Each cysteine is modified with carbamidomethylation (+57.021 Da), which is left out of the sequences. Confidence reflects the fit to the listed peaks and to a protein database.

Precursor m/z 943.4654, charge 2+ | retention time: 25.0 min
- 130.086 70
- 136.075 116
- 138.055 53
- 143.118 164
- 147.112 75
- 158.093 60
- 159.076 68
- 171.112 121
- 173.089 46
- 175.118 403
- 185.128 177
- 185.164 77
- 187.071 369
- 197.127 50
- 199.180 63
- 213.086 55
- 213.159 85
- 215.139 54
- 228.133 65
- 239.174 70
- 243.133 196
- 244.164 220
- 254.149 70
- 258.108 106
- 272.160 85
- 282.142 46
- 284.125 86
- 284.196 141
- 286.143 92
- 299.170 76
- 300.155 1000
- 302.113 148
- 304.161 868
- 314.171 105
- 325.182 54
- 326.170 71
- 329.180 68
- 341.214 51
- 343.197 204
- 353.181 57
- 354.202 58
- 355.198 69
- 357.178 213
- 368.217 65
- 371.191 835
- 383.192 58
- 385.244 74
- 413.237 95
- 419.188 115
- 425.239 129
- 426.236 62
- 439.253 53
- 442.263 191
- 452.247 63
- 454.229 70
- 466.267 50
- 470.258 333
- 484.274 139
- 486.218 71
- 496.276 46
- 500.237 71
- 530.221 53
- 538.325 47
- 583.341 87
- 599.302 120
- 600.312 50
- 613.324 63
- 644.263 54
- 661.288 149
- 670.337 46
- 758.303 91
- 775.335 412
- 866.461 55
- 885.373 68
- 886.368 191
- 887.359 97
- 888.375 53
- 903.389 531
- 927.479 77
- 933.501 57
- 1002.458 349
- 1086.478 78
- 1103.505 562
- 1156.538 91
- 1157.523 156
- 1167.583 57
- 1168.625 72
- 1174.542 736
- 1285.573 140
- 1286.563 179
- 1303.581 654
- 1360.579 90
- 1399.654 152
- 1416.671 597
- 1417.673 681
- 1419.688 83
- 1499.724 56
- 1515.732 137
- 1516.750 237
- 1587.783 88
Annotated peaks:
300.155 b3
304.161 y2
371.191 b4
1174.542 y10
1417.673 y12 13C
1303.581 y11
1416.671 y12
1103.505 y9
903.389 y7
775.335 y6
175.118 y1
187.071 b2
1002.458 y8
470.258 b5
343.197 a4
243.133 internal EI
442.263 a5
886.368 y7-NH3
1286.563 y11-NH3
185.128 internal IA
143.118 internal AV-CO
1157.523 y10-NH3
661.288 y5
284.196 internal IAV
1285.573 y11-H2O
1515.732 y13
171.112 internal AV
419.188 y3
314.171 internal EIA
413.237 internal EIAV
758.303 y6-NH3
1156.538 y10-H2O
583.341 b6
272.160 a3
213.159 internal VL
1086.478 y9-NH3
185.164 internal VL-CO
885.373 y7-H2O
159.076 a2
329.180 internal TVQ
228.133 internal VQ
452.247 b5-H2O
158.093 y1-NH3
353.181 b4-H2O
866.461 b9-H2O
215.139 internal EI-CO
644.263 y5-NH3
530.221 y4-NH3
282.142 b3-H2O
First choice: GEIAVLEATVQNNQDER - 99%
PTMs: none | Calculated monoisotopic mass: 1884.9177 Da | Precursor error: -0.8 ppm | Explained intensity: 74% | Observed mass: 1884.916 Da | Residues the ladder does not order: G1-E2, N13-Q14

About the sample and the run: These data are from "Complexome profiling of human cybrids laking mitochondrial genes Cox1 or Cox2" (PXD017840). The sample is from Homo sapiens. Sample conditions: run type: fraction series; strain: 143B osteosarcoma-derived cybrid; genotype: lacking mitochondrial MT-CO1 (Cox1); extract: blue-native gel slice, in-gel tryptic digest; fraction: 37. Cleavage enzyme: trypsin. The spectra come from Q Exactive, and fragmentation was by HCD.